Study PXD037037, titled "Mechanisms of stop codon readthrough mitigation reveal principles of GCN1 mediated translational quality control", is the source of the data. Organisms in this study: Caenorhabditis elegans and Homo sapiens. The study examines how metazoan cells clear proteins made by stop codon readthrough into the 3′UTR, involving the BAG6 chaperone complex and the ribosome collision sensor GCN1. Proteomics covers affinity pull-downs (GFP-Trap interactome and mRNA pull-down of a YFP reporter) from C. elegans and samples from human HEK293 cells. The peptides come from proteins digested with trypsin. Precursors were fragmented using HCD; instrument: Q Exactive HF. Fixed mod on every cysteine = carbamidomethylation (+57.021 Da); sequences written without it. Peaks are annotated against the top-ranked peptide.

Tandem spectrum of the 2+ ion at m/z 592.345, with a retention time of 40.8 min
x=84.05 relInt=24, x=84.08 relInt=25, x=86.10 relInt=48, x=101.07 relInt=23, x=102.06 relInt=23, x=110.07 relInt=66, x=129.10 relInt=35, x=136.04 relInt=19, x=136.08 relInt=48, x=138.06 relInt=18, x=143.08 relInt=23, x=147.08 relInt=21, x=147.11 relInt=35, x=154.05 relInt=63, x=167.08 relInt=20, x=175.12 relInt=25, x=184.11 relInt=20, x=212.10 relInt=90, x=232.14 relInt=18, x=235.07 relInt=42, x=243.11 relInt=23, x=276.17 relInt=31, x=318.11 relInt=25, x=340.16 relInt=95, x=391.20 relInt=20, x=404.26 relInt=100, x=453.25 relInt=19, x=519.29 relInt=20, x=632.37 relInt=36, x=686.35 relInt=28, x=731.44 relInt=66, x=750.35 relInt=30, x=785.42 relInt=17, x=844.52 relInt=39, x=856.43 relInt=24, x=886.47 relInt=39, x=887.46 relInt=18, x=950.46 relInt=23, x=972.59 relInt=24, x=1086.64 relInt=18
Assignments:
* 147.11 = y1 +K
* 404.26 = y3 +TR
* 519.29 = y4 +D
* 632.37 = y5 +L
* 731.44 = y6 +V
* 844.52 = y7 +I
* 972.59 = y8 +Q
* 1086.64 = y9 +N
* 212.10 = b2 +PN
* 340.16 = b3 +Q
* 453.25 = b4 +I
* 129.10 = y1-H2O
* 184.11 = a2
* 243.11 = internal NQ
* 84.05 = immonium Q-NH3
* 84.08 = immonium K-NH3
* 86.10 = immonium L/I
* 101.07 = immonium Q
Likeliest peptide: PNQIVLDTRK
Reliability: very high
Modified residues: none | Molecular formula: C51H90N16O16 | Theoretical neutral mass: 1182.6721 Da | Bonds covered: 8 of 9 | Protein: Elongation factor 2 (eef-2, P29691) | Measured neutral mass: 1182.675 Da